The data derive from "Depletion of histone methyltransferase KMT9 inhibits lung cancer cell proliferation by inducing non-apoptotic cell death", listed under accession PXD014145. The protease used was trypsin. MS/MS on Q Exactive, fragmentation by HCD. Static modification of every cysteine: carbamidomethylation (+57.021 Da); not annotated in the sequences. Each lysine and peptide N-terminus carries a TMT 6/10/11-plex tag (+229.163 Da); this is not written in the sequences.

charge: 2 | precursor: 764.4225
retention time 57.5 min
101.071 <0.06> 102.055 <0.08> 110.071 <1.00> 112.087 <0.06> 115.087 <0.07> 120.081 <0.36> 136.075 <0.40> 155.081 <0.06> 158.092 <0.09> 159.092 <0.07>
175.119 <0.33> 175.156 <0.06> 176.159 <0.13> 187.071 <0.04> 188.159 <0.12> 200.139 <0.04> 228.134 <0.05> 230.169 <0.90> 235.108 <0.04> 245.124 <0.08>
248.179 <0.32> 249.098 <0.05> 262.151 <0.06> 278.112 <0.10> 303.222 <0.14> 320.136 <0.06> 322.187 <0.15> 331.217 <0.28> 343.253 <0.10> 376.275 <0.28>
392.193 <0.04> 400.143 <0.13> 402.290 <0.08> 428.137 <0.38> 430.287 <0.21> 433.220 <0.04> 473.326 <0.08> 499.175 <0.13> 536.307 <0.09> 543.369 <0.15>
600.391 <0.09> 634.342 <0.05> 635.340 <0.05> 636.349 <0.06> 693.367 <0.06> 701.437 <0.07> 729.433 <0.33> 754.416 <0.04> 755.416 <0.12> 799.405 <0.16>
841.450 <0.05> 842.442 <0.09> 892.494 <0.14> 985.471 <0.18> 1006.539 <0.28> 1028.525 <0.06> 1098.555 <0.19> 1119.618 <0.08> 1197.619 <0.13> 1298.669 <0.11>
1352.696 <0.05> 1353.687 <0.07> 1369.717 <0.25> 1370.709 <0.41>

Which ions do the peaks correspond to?
230.17 [whole tag], 136.08 [imm. Y], 120.08 [imm. F], 729.43 [b5], 175.12 [y1], 1006.54 [b7], 331.22 [b1], 430.29 [b2], 1098.56 [y9], 985.47 [y8], 799.41 [y6], 543.37 [b3], 892.49 [b6], 303.22 [a1], 1197.62 [y10], 755.42 [prec-H2O++], 158.09 [y1-NH3], 600.39 [b4], 402.29 [a2], 102.06 [imm. E], 1119.62 [b8], 245.12 [y2-NH3], 701.44 [a5], 112.09 [imm. R-NH3], 636.35 [y5], 262.15 [y2], 392.19 [y3-NH3]

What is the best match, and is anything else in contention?
TVLGEYNLFSR (99%)